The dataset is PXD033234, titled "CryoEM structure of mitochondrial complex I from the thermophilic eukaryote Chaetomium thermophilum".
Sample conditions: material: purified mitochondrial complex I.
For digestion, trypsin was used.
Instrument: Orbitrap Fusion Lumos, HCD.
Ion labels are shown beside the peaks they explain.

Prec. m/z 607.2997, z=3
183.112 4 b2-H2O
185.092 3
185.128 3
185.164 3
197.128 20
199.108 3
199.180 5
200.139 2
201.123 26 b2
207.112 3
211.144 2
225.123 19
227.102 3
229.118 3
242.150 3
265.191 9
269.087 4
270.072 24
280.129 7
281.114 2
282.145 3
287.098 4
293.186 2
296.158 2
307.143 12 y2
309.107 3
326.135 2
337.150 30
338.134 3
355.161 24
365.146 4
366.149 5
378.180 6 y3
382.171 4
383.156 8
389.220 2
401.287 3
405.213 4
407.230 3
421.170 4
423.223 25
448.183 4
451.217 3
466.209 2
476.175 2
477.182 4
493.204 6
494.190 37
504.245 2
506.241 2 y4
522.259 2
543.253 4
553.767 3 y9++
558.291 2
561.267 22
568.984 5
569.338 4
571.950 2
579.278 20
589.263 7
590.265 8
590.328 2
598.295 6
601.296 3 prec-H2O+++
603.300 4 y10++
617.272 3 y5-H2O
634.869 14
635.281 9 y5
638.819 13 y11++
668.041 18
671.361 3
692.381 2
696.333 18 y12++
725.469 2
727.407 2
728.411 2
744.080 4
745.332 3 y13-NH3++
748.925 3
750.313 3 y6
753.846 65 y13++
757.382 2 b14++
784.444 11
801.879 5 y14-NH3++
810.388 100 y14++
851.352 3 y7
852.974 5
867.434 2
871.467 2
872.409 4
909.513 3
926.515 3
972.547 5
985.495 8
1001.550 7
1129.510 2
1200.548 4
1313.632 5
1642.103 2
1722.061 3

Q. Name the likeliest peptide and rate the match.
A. SLIDDAVRVTDEQAC[+57.0215]K
Confidence: very high
Alternative assignments: none found

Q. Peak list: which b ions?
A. b2 and b14.

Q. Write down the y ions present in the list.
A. y2, y3, y4, y5, y6, y7, y9, y10, y11, y12, y13 and y14.

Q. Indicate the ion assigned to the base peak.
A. mz=810.388; ion=y14++; description=the last 14 residues (IDDAVRVTDEQACK), charge 2+

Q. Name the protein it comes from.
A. Cysteine synthase 2 (CTHT_0060870, G0SF56, Chaetomium thermophilum), residues 346 to 361.